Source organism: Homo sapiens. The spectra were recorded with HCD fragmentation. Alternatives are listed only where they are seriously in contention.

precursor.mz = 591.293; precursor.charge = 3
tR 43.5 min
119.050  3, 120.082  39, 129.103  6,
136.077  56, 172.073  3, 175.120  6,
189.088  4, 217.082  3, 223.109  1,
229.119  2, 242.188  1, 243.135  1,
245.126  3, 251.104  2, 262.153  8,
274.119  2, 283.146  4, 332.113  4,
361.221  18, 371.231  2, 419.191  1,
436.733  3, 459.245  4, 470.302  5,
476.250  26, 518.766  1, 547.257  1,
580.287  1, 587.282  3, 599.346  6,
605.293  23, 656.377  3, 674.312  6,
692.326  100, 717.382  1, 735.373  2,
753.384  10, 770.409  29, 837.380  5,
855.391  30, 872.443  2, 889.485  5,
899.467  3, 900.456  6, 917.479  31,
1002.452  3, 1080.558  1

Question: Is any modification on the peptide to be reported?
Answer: Yes, the peptide carries deamidation on N12.

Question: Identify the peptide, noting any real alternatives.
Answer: KLEVEGNFYSEN[+0.9840]VSR (prob. 0.99)

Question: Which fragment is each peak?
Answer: y1 (175.120) | y2 (262.153) | y3 (361.221) | y4 (476.250) | y5 (605.293) | y6 (692.326) | y7 (855.391) | y8 (1002.452) | b2 (242.188) | b3 (371.231) | b4 (470.302) | b5 (599.346) | b7 (770.409) | b8 (917.479) | b8 2+ (459.245) | y2-NH3 (245.126) | y5-H2O (587.282) | y6-H2O (674.312) | y7-H2O (837.380) | y7-H2O 2+ (419.191) | b7-NH3 (753.384) | b8-H2O (899.467) | b8-NH3 (900.456) | a8 (889.485) | internal-GN (172.073) | internal-SE-CO (189.088) | internal-SE (217.082) | internal-YS-CO (223.109) | internal-EV (229.119) | internal-LE (243.135) | internal-YS (251.104) | internal-SEN[+0.9840] (332.113) | F immonium (120.082) | Y immonium (136.077)

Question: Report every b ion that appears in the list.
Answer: b2, b3, b4, b5, b7 and b8.

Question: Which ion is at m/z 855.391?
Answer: The peak at m/z 855.391 belongs to y7, i.e. the last 7 residues (YSENVSR), charge 1+.

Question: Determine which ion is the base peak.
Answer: The peak at m/z 692.326 comes from y6, that is, the last 6 residues (SENVSR), charge 1+.